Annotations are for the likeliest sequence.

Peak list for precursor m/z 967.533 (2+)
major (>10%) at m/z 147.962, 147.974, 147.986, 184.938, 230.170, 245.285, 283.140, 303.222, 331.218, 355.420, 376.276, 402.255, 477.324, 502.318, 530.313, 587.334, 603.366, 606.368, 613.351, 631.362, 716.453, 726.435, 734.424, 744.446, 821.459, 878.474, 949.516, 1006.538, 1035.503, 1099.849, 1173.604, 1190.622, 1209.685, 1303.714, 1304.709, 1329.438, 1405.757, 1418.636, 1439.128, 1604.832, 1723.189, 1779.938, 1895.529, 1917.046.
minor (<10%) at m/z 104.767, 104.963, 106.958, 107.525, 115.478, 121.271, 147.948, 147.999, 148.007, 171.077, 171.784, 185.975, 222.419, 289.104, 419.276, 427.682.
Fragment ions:
y1 +K[TMT6plex]: 376.276
y2 +T: 477.324
y3 +E: 606.368
y4 +Q: 734.424
y5 +S: 821.459
y6 +G: 878.474
y7 +A: 949.516
y8 +G: 1006.538
y10 +PS: 1190.622
y11 +L: 1303.714
b1 +[TMT6plex]-T: 331.218
b2 +A: 402.255
b3 +Q: 530.313
b4 +T: 631.362
b5 +L: 744.446
y10-NH3: 1173.604
b4-H2O: 613.351
b5-H2O: 726.435
a1: 303.222
a3: 502.318
a4: 603.366
a5: 716.453
cleaved tag: 230.170
Proposed sequence: [TMT6plex]-TAQTLPSGAGSQETK[TMT6plex]
Chance of being right: 99%
Other contenders: none found
Modified residues: a TMT 6/10/11-plex tag on the N-terminus and a TMT 6/10/11-plex tag on K15
Molecular formula: C76[13C]8H142N20[15N]2O29
Bond coverage: 13 of 14
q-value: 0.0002
Protein: Serine/threonine-protein kinase OSR1 (OXSR1, A0A8P0NZQ8)
Position in protein: 405-419
Protein's organism: Canis lupus
Observed mass: 1933.051 Da

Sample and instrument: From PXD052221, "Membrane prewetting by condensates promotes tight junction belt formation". Source organism: Canis lupus familiaris. The sample: strain: MDCK-II. Protease: trypsin. MS used: Orbitrap Fusion Lumos.